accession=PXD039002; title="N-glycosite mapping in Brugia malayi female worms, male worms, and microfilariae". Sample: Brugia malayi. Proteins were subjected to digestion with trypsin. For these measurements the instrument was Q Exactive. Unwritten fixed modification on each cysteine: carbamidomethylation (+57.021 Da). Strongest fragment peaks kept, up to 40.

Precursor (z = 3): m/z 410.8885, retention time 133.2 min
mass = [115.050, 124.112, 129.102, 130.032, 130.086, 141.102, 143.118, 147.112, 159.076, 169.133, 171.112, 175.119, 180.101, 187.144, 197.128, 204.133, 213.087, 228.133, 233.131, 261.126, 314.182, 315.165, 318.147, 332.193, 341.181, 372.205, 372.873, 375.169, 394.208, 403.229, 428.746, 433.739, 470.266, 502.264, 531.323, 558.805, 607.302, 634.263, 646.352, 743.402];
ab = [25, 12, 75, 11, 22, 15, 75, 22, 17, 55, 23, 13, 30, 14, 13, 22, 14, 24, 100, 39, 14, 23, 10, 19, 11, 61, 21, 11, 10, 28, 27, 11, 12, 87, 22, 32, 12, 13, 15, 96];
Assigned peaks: 147.112 [y1 +K] | 204.133 [y2 +G] | 332.193 [y3 +Q] | 403.229 [y4 +A] | 531.323 [y5 +K] | 646.352 [y6 +D] | 743.402 [y7 +P] | 372.205 [y7++] | 428.746 [y8++ +I] | 502.264 [y9++ +M(+15.99)] | 558.805 [y10++ +I] | 372.873 [y10+++] | 115.050 [b2 +GG] | 228.133 [b3 +I] | 375.169 [b4 +M(+15.99)] | 129.102 [y1-H2O] | 130.086 [y1-NH3] | 314.182 [y3-H2O] | 315.165 [y3-NH3] | 470.266 [y9-CH4SO++] | 143.118 [internal GI-CO] | 171.112 [internal GI] | 213.087 [internal PD] | 233.131 [internal IM(+15.99)-CO] | 261.126 [internal IM(+15.99)] | 318.147 [internal GIM(+15.99)] | 341.181 [internal PDK]
Leading candidate: GGIM(+15.99)IPDKAQGK
Estimated probability: 99%
Modifications: oxidation on M4 | Theoretical neutral mass: 1229.6438 Da | Precursor mass error: -0.1 ppm | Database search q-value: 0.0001 | Protein's organism: Brugia malayi